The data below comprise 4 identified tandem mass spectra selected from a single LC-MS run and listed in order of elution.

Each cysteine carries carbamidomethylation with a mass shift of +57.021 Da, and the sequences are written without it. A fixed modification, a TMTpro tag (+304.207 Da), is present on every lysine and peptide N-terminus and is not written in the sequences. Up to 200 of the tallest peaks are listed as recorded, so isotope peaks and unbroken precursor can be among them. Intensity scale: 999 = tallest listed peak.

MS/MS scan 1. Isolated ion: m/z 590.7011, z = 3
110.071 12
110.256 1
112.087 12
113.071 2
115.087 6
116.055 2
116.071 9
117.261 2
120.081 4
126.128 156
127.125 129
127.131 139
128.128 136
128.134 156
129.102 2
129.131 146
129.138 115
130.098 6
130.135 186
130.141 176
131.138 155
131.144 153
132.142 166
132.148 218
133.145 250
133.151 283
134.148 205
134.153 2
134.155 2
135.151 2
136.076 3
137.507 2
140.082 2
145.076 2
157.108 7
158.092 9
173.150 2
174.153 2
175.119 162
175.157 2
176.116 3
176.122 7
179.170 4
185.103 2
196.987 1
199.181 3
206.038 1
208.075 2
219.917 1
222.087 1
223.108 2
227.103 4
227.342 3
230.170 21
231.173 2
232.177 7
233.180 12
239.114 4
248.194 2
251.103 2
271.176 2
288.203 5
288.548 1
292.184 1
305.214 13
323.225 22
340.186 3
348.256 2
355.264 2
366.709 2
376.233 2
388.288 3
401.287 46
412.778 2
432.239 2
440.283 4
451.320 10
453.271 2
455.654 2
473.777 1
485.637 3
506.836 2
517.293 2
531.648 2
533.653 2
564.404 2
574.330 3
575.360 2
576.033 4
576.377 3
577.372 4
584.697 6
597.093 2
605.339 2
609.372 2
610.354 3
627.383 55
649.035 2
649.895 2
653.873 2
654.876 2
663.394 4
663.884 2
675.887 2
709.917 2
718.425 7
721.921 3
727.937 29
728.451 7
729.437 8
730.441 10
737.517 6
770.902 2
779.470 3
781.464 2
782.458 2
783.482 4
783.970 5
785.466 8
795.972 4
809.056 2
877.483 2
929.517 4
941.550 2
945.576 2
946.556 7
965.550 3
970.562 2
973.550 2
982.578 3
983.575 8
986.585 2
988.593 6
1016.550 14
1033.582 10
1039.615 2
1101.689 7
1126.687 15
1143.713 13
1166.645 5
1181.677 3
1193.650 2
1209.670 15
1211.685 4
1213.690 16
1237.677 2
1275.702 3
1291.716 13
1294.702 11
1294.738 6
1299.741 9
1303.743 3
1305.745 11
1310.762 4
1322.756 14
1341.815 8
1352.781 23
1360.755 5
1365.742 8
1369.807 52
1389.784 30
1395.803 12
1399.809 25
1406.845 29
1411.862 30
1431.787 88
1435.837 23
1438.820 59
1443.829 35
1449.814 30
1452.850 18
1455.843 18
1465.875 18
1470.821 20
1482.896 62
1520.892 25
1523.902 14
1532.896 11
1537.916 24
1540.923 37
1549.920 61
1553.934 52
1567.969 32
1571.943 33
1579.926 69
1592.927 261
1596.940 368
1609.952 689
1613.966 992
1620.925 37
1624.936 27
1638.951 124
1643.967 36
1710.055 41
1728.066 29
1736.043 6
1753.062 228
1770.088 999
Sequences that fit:
#1 KSYRPELIR, probable, 90%
Molecular formula: C68[13C]14H138N18[15N]4O20
Calculated monoisotopic mass: 1769.0809 Da
Explained peaks: {"112.087": "imm(R-NH3)", "126.128": "tag reporter", "127.125": "tag reporter", "127.131": "tag reporter", "128.128": "tag reporter", "128.134": "tag reporter", "129.131": "tag reporter", "129.138": "tag reporter", "130.135": "tag reporter", "130.141": "tag reporter", "131.138": "tag reporter", "131.144": "tag reporter", "132.142": "tag reporter", "132.148": "tag reporter", "133.145": "tag reporter", "133.151": "tag reporter", "134.148": "tag reporter", "134.153": "tag reporter", "134.155": "tag reporter", "135.151": "tag reporter", "136.076": "imm(Y)", "157.108": "y_1-H2O", "158.092": "y_1-NH3", "175.119": "y_1", "176.122": "y_1 isotope", "271.176": "y_2-NH3", "288.203": "y_2", "305.214": "cleaved tag", "401.287": "y_3", "412.778": "b_2++", "473.777": "y_7++", "517.293": "y_8++", "584.697": "precursor-H2O+++", "609.372": "y_5-H2O", "610.354": "y_5-NH3", "627.383": "y_5", "737.517": "b_1", "783.482": "y_6", "929.517": "y_7-NH3", "1016.550": "y_8-NH3", "1033.582": "y_8", "1126.687": "b_4-NH3", "1143.713": "b_4", "1341.815": "a_6", "1352.781": "b_6-NH3", "1369.807": "b_6", "1465.875": "b_7-NH3", "1482.896": "b_7", "1770.088": "precursor"}

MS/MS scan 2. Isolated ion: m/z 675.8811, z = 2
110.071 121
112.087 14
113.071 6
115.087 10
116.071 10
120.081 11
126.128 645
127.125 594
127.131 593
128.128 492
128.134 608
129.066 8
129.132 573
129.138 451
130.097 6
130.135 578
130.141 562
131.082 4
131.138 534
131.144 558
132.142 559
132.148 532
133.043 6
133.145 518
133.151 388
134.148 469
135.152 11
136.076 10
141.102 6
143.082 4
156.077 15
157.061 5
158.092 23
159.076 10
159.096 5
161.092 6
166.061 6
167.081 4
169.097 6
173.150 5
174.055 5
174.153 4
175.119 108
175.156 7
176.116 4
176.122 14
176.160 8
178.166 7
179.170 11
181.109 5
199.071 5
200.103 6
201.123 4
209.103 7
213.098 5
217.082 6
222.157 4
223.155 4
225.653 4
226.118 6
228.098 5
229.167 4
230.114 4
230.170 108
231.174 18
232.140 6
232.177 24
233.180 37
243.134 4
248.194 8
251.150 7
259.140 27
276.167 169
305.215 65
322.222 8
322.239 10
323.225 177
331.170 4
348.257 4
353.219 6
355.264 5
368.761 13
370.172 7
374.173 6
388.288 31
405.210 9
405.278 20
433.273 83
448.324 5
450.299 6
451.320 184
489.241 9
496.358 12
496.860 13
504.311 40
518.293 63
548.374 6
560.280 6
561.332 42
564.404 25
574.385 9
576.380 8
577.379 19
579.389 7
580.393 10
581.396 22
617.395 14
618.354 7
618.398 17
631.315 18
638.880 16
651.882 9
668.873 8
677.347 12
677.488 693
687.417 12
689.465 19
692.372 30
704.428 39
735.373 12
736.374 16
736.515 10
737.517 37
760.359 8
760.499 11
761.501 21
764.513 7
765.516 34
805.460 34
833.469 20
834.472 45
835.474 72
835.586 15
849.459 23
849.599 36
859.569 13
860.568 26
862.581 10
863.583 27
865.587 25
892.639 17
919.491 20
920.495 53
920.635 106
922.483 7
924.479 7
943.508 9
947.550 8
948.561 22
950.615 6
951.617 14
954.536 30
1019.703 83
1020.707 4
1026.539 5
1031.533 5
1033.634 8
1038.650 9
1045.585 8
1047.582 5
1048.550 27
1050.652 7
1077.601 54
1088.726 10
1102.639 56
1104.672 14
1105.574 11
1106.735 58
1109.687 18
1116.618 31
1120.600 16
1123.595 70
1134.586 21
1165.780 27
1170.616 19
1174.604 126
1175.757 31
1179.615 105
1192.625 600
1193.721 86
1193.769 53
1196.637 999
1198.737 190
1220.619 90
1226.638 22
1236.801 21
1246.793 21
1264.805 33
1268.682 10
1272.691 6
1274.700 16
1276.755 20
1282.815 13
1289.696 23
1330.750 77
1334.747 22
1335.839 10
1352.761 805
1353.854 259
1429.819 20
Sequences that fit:
#1 QALSEIETR, probable, 90%
Molecular formula: C51[13C]7H100N14[15N]2O20
Calculated monoisotopic mass: 1349.7475 Da
Protein match: Syntaxin-1A (Stx1a, P32851)
Position in protein: 190-198
Organism: Rattus norvegicus
Explained peaks: {"112.087": "imm(R-NH3)", "126.128": "tag reporter", "127.125": "tag reporter", "127.131": "tag reporter", "128.128": "tag reporter", "128.134": "tag reporter", "129.132": "tag reporter", "129.138": "tag reporter", "130.135": "tag reporter", "130.141": "tag reporter", "131.138": "tag reporter", "131.144": "tag reporter", "132.142": "tag reporter", "132.148": "tag reporter", "133.145": "tag reporter", "133.151": "tag reporter", "134.148": "tag reporter", "135.152": "tag reporter", "158.092": "y_1-NH3", "159.096": "y_1-NH3 isotope", "175.119": "y_1", "176.122": "y_1 isotope", "259.140": "y_2-NH3", "276.167": "y_2", "305.215": "cleaved tag", "405.210": "y_3", "405.278": "a_1", "433.273": "b_1", "504.311": "b_2", "518.293": "y_4", "617.395": "b_3", "704.428": "b_4", "833.469": "b_5"}

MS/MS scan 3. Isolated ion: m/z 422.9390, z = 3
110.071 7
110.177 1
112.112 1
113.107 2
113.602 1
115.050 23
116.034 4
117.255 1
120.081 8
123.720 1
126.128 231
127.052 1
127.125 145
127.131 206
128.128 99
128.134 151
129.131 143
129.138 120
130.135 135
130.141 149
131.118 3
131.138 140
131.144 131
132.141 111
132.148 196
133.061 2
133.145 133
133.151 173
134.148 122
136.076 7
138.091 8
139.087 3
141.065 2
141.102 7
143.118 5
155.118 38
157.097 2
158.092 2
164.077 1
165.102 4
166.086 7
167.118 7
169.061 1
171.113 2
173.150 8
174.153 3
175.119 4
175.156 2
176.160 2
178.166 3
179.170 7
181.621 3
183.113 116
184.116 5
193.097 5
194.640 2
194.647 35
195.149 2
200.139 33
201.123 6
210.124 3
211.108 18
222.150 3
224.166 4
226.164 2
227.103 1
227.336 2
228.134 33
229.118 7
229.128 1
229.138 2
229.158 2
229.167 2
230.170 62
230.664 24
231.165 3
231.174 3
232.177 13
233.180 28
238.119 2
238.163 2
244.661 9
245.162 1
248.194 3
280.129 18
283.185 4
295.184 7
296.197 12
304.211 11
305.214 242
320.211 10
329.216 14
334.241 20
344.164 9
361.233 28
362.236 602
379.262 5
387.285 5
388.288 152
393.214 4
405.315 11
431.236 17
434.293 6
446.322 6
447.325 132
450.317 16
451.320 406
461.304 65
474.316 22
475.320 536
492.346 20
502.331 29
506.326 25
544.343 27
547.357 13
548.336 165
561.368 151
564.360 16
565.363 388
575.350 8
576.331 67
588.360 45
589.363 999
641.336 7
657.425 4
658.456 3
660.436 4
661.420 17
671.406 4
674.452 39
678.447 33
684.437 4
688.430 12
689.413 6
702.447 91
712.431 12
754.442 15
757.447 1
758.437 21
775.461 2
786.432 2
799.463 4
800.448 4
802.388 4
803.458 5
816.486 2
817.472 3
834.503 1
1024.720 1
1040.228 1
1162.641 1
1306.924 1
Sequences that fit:
#1 LGGGLGGK, probable, 85%
#2 GNLLGKG, unlikely, 10%
Molecular formula: C44[13C]14H101N11[15N]4O15
Calculated monoisotopic mass: 1265.7953 Da
Protein match: U11/U12 small nuclear ribonucleoprotein 35 kDa protein (Snrnp35, Q5U1W5)
Position in protein: 140-147
Organism: Rattus norvegicus
Explained peaks for the first candidate: {"115.050": "GG internal", "126.128": "tag reporter", "127.125": "tag reporter", "127.131": "tag reporter", "128.128": "tag reporter", "128.134": "tag reporter", "129.131": "tag reporter", "129.138": "tag reporter", "130.135": "tag reporter", "130.141": "tag reporter", "131.138": "tag reporter", "131.144": "tag reporter", "132.141": "tag reporter", "132.148": "tag reporter", "133.145": "tag reporter", "133.151": "tag reporter", "134.148": "tag reporter", "143.118": "GL-CO internal", "171.113": "GL internal", "226.164": "y_1++", "228.134": "GGL internal", "229.138": "GGL internal isotope", "283.185": "y_3++", "305.214": "cleaved tag", "434.293": "y_1-NH3", "447.325": "a_2", "451.320": "y_1", "475.320": "b_2", "548.336": "y_3-NH3", "561.368": "a_4", "565.363": "y_3", "589.363": "b_4", "660.436": "y_4-H2O", "661.420": "y_4-NH3", "674.452": "a_5", "678.447": "y_4", "684.437": "b_5-H2O", "702.447": "b_5", "775.461": "y_6-NH3", "816.486": "b_7"}

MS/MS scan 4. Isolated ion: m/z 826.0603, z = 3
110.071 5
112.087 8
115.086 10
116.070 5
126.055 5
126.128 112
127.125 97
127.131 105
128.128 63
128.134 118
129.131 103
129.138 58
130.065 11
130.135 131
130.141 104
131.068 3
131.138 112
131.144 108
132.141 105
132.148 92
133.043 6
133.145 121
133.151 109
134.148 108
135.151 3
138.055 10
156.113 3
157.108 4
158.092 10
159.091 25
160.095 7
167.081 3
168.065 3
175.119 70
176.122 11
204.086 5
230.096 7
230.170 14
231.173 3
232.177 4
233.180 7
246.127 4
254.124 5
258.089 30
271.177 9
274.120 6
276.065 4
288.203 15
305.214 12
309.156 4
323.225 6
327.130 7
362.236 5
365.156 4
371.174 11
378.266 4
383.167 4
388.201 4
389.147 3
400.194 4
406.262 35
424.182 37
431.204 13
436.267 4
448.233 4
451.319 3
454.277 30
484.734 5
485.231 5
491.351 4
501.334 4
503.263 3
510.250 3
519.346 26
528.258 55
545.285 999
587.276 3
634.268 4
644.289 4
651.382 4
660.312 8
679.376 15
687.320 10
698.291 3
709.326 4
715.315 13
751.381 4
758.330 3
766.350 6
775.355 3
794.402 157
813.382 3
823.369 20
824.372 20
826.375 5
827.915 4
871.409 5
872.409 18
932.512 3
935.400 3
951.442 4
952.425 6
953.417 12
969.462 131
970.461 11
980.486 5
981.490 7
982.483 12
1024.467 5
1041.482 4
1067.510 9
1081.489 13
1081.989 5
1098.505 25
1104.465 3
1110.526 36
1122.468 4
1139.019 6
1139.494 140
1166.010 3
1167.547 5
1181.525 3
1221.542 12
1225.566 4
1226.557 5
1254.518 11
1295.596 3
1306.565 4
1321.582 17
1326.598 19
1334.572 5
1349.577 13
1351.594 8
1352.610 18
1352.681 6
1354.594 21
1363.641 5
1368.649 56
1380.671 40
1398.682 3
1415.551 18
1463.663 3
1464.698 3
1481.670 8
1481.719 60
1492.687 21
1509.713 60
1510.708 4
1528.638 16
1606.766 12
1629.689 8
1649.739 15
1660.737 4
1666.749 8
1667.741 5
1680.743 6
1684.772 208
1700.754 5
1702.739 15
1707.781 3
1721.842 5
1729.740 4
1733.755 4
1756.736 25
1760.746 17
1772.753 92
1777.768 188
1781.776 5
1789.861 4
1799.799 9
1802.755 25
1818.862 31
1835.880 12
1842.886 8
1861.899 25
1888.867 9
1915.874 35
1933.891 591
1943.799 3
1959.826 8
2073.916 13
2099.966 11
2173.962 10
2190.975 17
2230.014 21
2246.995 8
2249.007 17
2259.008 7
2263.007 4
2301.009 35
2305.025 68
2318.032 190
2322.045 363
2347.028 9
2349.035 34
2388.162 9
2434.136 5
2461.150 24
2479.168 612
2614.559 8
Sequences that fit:
#1 TICDWEGGREPPNDPCLR, probable, 90%
Molecular formula: C98[13C]7H163N29[15N]2O34S2
Calculated monoisotopic mass: 2475.1596 Da
Protein match: Cytoplasmic FMR1-interacting protein (Cyfip2, A0A0G2JT63)
Position in protein: 516-533
Organism: Rattus norvegicus
Explained peaks: {"112.087": "imm(R-NH3)", "126.128": "tag reporter", "127.125": "tag reporter", "127.131": "tag reporter", "128.128": "tag reporter", "128.134": "tag reporter", "129.131": "tag reporter", "129.138": "tag reporter", "130.135": "tag reporter", "130.141": "tag reporter", "131.138": "tag reporter", "131.144": "tag reporter", "132.141": "tag reporter", "132.148": "tag reporter", "133.043": "imm(C(cam))", "133.145": "tag reporter", "133.151": "tag reporter", "134.148": "tag reporter", "135.151": "tag reporter", "157.108": "y_1-H2O", "158.092": "y_1-NH3", "159.091": "imm(W)", "160.095": "imm(W) isotope", "175.119": "y_1", "176.122": "y_1 isotope", "271.177": "y_2-NH3", "288.203": "y_2", "305.214": "cleaved tag", "309.156": "PPN internal", "327.130": "PND internal", "371.174": "PCL internal", "378.266": "a_1", "389.147": "ICD internal", "400.194": "EGGR internal", "406.262": "b_1", "424.182": "PPND internal", "431.204": "y_3-NH3", "448.233": "y_3", "484.734": "y_8++", "485.231": "y_8++ isotope", "491.351": "a_2", "501.334": "b_2-H2O", "519.346": "b_2", "528.258": "y_4-NH3", "545.285": "y_4", "651.382": "a_3", "660.312": "y_5", "679.376": "b_3", "794.402": "b_4", "871.409": "y_7", "951.442": "y_8-NH3", "980.486": "b_5"}

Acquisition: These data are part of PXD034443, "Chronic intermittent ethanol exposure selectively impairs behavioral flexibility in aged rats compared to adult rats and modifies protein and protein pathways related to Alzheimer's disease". Organism: Rattus norvegicus. The sample: material: hippocampus; time: young adult (8 weeks old at start); tmt mix: ethanol gavage and water gavage rats; fraction: 15. Enzyme used for proteolysis: trypsin. The experiment used Q Exactive HF as its mass spectrometer.